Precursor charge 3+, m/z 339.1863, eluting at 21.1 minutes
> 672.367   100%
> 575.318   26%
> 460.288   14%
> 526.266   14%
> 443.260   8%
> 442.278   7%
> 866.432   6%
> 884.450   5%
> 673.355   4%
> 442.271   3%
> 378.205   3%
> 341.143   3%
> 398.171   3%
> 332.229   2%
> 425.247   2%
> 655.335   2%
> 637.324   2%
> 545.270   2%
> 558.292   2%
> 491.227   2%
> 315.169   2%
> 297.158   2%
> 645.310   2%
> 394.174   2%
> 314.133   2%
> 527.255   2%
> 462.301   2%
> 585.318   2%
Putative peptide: LETPDQGKK (confidence 99%)
Chemical formula: C43H74N12O16; Calculated mass: 1014.5346 Da; Bond coverage: 4 of 8; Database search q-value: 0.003; Protein match: Internal (Core) protein (A0A6M4B765); Position in protein: 640-648; Order not fixed by the main ion series: L1-T3, G7-K9
Interpreted peaks:
y6: 672.367
y5: 575.318
y4: 460.288
internal PDQGK: 526.266
y4-NH3: 443.260
y4-H2O: 442.278
y8-H2O: 884.450
y7-H2O 2+: 378.205
internal PDQ: 341.143
y3: 332.229
y6-NH3: 655.335
y5-NH3: 558.292
internal TPD: 314.133

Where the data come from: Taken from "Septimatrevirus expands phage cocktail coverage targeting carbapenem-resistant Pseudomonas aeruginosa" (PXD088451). Proteins were cut into peptides with trypsin. Measured on timsTOF HT.